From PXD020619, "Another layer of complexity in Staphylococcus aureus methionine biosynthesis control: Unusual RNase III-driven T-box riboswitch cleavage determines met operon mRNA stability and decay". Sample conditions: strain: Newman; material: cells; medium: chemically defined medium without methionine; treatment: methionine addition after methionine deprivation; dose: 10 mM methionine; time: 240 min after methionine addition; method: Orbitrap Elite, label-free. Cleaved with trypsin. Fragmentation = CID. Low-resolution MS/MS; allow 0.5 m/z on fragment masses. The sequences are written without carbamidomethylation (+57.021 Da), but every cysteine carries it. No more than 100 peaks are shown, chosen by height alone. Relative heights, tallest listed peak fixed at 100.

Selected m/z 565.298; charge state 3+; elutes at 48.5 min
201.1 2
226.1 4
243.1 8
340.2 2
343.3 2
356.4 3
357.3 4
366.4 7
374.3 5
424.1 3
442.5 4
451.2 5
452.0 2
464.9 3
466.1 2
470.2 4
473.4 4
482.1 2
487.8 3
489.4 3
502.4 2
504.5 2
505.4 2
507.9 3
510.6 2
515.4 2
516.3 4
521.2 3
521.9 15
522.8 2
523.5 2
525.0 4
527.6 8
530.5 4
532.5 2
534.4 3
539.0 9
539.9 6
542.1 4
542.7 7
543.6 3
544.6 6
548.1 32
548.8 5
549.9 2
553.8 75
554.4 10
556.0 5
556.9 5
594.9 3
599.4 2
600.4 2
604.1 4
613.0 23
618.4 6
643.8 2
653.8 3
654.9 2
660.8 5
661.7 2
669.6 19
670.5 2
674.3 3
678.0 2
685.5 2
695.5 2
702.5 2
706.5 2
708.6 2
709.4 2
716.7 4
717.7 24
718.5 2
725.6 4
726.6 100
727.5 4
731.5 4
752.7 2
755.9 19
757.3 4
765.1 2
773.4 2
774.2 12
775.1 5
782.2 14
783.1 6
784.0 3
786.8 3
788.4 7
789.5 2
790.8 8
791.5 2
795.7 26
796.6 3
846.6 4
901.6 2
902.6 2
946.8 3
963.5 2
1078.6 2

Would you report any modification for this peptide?
No, nothing to report.

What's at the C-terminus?
Residue: lysine (K).

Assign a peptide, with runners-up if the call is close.
NQNISYKDLEDKVK (0.99)

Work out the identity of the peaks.
b2 243.1, y3 374.3, b4 470.2, y4 489.4, y13^3 527.6, b9^2 539.0, y10^2 613.0, y5 618.4, y11^2 669.6, y12-H2O^2 717.7, y12^2 726.6, y6 731.5, b13^2 774.2, y13-NH3^2 782.2, b8 963.5

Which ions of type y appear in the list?
y3, y4, y5, y6, y10, y11, y12 and y13.

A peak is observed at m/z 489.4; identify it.
The peak at m/z 489.4 is the ion y4, which here means the last 4 residues (DKVK), charge 1+.

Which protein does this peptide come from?
65 kDa membrane protein (NWMN_1872, A6QIG2), residues 184 to 197.